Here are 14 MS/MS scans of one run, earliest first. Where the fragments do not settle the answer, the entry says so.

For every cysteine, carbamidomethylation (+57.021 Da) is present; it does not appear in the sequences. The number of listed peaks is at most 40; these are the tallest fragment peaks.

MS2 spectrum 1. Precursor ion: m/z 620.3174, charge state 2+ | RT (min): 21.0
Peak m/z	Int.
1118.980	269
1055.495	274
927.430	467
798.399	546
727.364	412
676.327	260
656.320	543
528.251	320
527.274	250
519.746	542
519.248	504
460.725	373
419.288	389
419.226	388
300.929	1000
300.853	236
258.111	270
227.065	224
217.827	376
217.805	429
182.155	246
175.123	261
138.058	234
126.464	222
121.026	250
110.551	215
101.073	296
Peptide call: IAQEAAEQSHR (prob. 98%)
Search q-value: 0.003
Neutral mass: 1238.620 Da
Stretches of unproven order: I1-A2, Q8-H10
Ions assigned:
y1: 175.123
y4: 527.274
y5: 656.320
y6: 727.364
y7: 798.399
y8: 927.430
y9: 1055.495
y9^2: 528.251
y9-H2O^2: 519.248
y9-NH3^2: 519.746
imm Q: 101.073

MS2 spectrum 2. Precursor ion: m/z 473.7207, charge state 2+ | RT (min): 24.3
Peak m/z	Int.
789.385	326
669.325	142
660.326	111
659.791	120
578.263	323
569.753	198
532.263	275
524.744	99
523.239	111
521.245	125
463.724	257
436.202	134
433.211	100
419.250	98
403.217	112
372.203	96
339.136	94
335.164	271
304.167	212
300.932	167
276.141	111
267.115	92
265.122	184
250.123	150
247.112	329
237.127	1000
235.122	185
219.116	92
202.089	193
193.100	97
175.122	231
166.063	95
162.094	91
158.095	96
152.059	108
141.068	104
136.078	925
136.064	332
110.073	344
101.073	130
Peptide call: NYHEMPR (prob. 75%)
Neutral mass: 945.427 Da
Ions assigned:
y1: 175.122
y3: 403.217
y4: 532.263
y5: 669.325
y5^2: 335.164
y1-NH3: 158.095
a2: 250.123
imm H: 110.073
imm Y: 136.078

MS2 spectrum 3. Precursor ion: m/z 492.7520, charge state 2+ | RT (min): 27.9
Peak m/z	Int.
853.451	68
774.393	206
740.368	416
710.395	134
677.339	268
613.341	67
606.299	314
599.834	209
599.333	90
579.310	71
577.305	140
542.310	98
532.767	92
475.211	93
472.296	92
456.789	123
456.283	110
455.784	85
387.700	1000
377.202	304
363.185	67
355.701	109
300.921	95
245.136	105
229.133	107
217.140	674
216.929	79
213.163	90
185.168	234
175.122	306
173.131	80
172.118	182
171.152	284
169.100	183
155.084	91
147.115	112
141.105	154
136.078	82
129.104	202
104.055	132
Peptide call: MIYTNNTK (prob. 80%)
Neutral mass: 983.489 Da
Ions assigned:
y1: 147.115
y5: 577.305
y6: 740.368
y7: 853.451
b2: 245.136
y1-H2O: 129.104
a2: 217.140
imm M: 104.055
imm Y: 136.078

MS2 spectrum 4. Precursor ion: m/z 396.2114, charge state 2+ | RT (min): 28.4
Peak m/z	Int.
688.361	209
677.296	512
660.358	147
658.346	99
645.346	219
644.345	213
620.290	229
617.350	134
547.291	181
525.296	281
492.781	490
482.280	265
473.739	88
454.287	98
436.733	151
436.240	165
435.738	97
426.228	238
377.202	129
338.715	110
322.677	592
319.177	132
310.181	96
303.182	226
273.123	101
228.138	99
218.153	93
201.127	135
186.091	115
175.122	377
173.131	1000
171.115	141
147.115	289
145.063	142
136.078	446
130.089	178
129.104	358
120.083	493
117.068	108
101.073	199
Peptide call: no confident match
Neutral mass: 790.408 Da

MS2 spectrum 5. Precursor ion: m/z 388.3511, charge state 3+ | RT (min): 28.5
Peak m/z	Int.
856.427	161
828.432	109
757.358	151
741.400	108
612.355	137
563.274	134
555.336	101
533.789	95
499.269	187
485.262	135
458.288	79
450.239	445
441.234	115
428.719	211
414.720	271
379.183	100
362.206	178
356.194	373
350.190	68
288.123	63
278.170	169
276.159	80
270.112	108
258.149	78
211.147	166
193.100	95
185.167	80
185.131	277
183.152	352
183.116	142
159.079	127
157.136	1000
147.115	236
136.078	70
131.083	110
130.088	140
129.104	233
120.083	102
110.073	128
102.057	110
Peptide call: unassigned
Neutral mass: 1162.031 Da

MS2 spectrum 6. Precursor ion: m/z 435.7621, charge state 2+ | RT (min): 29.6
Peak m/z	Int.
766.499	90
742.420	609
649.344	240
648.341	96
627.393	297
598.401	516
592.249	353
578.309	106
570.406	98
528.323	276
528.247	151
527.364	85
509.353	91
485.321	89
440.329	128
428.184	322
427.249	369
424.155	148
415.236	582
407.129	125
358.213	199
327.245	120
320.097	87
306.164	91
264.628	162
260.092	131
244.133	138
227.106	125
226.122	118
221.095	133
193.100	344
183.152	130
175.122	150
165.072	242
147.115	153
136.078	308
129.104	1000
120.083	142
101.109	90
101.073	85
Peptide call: KVDGNPIK (prob. 50%)
Neutral mass: 869.510 Da
Ions assigned:
y1: 147.115
y5: 528.323
y7: 742.420
b6^2: 306.164
parent-NH3^2: 427.249

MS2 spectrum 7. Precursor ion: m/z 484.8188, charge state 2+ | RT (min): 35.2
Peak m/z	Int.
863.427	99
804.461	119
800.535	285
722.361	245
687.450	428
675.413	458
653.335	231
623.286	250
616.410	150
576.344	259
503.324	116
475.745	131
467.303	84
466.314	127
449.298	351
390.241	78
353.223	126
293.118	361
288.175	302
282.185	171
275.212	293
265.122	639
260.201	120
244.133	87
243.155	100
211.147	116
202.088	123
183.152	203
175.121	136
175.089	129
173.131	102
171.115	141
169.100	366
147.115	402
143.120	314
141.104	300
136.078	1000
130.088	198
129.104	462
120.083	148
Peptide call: [Gln->pyro-Glu]-QLKLIKDK (prob. 85%)
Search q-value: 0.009
Neutral mass: 967.623 Da
Stretches of unproven order: Q1-K3, K6-D7
Ions assigned:
y1: 147.115
y3: 390.241
y4: 503.324
y5: 616.410
b3: 353.223
b4: 466.314
y1-H2O: 129.104
y1-NH3: 130.088
y2-H2O: 244.133

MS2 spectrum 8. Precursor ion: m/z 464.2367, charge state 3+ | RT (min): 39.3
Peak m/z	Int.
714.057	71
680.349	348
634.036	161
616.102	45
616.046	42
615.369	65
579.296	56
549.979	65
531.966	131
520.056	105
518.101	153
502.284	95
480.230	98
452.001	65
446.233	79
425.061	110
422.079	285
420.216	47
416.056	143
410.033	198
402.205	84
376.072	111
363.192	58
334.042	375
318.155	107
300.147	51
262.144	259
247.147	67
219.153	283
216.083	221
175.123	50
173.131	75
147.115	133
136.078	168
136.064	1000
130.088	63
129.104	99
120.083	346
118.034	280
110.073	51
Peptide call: no peptide assigned
Neutral mass: 1389.688 Da

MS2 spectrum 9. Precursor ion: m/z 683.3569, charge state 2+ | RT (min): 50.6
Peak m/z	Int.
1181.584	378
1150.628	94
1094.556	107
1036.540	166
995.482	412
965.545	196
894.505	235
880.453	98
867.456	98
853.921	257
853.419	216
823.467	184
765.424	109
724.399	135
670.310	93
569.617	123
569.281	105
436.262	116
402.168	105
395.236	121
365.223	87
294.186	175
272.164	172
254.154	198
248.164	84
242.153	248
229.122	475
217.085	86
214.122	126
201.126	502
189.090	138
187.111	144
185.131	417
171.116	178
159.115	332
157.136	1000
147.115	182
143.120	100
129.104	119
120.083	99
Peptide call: no peptide assigned
Neutral mass: 1364.699 Da

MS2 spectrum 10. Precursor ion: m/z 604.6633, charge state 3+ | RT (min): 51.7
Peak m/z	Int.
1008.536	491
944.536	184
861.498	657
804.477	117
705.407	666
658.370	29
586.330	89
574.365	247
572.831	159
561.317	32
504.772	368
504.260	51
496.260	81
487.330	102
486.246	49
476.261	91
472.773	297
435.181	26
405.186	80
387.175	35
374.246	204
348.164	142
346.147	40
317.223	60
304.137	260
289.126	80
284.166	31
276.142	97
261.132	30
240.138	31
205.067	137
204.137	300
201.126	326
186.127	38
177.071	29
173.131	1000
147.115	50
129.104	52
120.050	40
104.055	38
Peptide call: unknown
Neutral mass: 1810.968 Da

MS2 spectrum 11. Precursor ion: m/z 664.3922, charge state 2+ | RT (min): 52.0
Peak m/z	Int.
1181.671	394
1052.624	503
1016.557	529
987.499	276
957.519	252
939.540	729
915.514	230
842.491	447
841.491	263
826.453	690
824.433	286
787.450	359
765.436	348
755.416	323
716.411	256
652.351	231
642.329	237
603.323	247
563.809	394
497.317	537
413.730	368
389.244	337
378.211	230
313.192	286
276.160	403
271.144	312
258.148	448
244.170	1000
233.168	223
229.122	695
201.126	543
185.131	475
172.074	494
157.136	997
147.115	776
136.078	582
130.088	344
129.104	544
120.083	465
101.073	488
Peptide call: RDEQLIALLEK (prob. 95%)
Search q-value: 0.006
Neutral mass: 1326.770 Da
Stretches of unproven order: R1-L5
Ions assigned:
y1: 147.115
y2: 276.160
y3: 389.244
b5: 642.329
b6: 755.416
b6^2: 378.211
b7: 826.453
b7^2: 413.730
b8: 939.540
b9: 1052.624
b10: 1181.671
y1-H2O: 129.104
y1-NH3: 130.088
y2-H2O: 258.148
imm Q: 101.073

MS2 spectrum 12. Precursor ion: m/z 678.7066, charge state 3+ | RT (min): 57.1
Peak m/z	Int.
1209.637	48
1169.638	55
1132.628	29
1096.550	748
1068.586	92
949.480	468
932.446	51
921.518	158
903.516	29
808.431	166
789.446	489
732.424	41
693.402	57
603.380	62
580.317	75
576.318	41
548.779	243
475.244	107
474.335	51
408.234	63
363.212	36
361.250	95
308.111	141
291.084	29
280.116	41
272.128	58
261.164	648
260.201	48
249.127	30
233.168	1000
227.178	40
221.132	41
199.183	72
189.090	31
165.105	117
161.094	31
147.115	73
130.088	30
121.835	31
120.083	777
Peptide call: no reliable match
Neutral mass: 2033.098 Da

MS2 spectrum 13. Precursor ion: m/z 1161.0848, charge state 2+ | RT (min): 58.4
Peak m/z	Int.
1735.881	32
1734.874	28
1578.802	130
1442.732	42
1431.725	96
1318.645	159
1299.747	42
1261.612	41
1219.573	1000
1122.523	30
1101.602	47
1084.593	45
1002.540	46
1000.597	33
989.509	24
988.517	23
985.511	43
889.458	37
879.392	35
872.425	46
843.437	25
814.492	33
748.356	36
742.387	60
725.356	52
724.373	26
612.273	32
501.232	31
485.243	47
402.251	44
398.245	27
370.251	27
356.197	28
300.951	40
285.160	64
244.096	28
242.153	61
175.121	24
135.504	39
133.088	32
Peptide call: no peptide assigned
Neutral mass: 2320.155 Da

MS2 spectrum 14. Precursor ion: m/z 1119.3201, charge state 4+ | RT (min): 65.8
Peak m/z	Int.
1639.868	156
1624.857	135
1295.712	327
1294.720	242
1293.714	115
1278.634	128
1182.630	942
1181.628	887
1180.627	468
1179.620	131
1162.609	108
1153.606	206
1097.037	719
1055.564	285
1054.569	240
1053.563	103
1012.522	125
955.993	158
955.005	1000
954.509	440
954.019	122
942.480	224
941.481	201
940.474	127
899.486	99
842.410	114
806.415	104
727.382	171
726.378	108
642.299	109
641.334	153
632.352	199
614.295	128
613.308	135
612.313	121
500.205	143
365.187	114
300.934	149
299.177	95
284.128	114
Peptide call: unidentified
Neutral mass: 4473.251 Da

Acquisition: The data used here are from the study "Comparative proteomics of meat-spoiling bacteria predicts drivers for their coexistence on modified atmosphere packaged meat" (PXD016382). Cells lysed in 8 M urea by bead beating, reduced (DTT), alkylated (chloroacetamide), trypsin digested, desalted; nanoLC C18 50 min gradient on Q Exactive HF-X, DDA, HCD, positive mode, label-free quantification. Enzymatic digestion was performed using trypsin. Peptides were fragmented with HCD and the spectra were recorded on Q Exactive HF-X.